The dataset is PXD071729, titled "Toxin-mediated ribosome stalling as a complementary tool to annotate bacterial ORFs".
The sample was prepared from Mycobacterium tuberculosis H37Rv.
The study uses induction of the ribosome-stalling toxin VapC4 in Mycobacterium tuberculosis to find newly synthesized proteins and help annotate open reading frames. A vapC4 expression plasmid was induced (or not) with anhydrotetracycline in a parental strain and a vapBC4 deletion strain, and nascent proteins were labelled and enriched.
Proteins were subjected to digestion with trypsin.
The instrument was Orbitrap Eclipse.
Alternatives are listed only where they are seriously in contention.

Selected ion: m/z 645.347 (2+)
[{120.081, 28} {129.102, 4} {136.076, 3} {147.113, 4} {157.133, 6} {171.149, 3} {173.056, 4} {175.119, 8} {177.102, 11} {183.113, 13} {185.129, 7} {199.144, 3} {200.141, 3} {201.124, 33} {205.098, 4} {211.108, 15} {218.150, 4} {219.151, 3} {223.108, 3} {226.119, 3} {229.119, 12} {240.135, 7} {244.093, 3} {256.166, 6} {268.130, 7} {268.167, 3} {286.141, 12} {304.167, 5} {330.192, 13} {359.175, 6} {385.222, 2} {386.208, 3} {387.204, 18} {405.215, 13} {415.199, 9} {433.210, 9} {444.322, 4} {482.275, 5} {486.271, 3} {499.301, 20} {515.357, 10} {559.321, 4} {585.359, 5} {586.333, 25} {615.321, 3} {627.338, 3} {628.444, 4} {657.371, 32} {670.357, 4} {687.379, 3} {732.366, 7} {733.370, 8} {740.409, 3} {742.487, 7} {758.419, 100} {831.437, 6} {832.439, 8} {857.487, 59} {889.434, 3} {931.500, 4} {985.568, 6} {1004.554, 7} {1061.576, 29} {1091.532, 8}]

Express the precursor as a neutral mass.
1288.679 Da [(m/z − 1.00728) × 2].

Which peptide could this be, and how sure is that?
EVGFVTASPGAVR
Confidence: 0.99

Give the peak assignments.
120.08 (immonium F), 175.12 (y1), 177.10 (internal GF-CO), 201.12 (a2), 205.10 (internal GF), 211.11 (b2-H2O), 226.12 (internal PGA), 229.12 (b2), 268.13 (b3-H2O), 286.14 (b3), 304.17 (internal VGF), 385.22 (y4-NH3), 405.22 (a4), 415.20 (b4-H2O), 433.21 (b4), 482.28 (y5-NH3), 499.30 (y5), 586.33 (y6), 615.32 (b6-H2O), 657.37 (y7), 740.41 (y8-H2O), 758.42 (y8), 857.49 (y9), 1004.55 (y10), 1061.58 (y11)

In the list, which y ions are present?
y1, y5, y6, y7, y8, y9, y10 and y11.

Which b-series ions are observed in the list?
b2, b3 and b4.

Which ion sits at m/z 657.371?
Peak m/z 657.371 -> y7: the last 7 residues (ASPGAVR), charge 1+.

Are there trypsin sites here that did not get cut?
It has none.